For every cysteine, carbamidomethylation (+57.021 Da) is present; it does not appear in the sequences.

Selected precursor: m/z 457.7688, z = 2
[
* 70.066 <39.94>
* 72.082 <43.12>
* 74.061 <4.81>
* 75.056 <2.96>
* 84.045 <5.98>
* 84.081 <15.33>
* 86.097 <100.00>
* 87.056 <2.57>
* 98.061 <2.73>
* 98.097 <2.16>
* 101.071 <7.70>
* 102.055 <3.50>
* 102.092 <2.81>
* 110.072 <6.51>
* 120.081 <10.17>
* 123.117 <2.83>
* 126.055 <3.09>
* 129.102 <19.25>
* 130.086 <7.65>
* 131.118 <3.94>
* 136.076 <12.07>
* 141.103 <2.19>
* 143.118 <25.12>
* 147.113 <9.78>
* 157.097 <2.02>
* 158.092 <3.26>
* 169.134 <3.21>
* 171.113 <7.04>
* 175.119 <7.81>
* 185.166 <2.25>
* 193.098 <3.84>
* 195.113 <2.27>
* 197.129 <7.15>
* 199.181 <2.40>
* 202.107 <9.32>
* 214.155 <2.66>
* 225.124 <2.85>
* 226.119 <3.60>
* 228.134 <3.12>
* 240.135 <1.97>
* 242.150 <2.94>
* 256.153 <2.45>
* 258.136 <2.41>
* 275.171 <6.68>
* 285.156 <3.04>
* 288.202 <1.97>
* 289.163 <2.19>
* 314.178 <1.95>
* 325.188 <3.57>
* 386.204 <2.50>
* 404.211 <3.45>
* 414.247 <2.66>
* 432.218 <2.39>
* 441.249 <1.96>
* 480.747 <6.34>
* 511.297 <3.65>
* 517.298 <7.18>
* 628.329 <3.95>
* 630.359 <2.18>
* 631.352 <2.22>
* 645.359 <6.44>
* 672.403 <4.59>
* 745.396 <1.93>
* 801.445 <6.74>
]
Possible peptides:
* LGVQIEGAK (prob. 99%)
Molecular formula: C40H71N11O13 | Theoretical neutral mass: 913.5233 Da | Error: -0.3 ppm | Cleavages seen: 7 of 8 | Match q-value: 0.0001 | Order not fixed by the main ion series: G7-A8
Interpreted peaks: 72.08 -> immonium V; 84.05 -> immonium E-H2O; 84.08 -> immonium K-NH3; 86.10 -> immonium L/I; 101.07 -> immonium Q; 102.06 -> immonium E; 129.10 -> y1-H2O; 130.09 -> y1-NH3; 143.12 -> a2; 147.11 -> y1; 157.10 -> int. GV; 171.11 -> b2; 214.16 -> int. QI-CO; 228.13 -> int. VQ; 242.15 -> int. QI; 275.17 -> y3; 285.16 -> int. GVQ; 314.18 -> y6-H2O++; 386.20 -> y4-H2O; 404.21 -> y4; 517.30 -> y5; 628.33 -> y6-NH3; 645.36 -> y6; 801.45 -> y8

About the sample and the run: Enzyme: trypsin. Acquisition details: instrument Q Exactive HF, fragmentation HCD.